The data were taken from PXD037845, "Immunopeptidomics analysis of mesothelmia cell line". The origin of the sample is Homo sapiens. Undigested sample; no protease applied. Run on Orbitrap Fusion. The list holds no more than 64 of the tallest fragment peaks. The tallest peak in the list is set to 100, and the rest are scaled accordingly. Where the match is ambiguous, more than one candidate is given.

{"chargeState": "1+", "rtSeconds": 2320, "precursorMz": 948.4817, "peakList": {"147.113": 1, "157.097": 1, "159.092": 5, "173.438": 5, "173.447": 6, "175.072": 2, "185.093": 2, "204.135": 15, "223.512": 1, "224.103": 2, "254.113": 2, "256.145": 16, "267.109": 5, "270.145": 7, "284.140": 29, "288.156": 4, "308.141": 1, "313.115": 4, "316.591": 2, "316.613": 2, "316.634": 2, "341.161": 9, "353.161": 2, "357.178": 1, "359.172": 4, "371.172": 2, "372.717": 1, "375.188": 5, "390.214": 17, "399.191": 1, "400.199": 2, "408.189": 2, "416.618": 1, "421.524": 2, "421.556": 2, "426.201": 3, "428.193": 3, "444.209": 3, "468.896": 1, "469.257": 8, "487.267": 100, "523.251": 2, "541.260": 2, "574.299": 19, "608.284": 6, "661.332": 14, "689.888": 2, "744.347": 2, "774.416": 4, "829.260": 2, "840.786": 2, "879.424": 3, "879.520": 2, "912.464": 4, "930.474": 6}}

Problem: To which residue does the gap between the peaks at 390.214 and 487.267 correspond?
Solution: The gap is 97.053, which matches proline (P), residue mass 97.053.

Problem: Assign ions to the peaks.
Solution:
y1	147.113
y2	204.135
y3	390.214
y4	487.267
y5	574.299
y6	661.332
y7	774.416
b2	175.072
b3	288.156
b4	375.188
y4-H2O	469.257
b4-H2O	357.178
b5-H2O	444.209
b6-H2O	541.260
p-H2O	930.474
internal SP-CO	157.097
internal SP	185.093
internal PW-CO	256.145
internal PW	284.140
internal PWG	341.161
internal SPW-H2O	353.161
internal SPW	371.172
internal SPWG	428.193
W immonium	159.092

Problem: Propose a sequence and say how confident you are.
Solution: SSISSPWGK
Confidence: secure
Next best: none

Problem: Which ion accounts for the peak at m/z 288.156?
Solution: The ion at m/z 288.156 is b3, corresponding to the first 3 residues (SSI), charge 1+.

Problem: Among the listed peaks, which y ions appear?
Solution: y1, y2, y3, y4, y5, y6 and y7.

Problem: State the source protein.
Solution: Voltage-gated monoatomic cation channel TMEM109 (TMEM109, Q9BVC6), residues 4 to 12.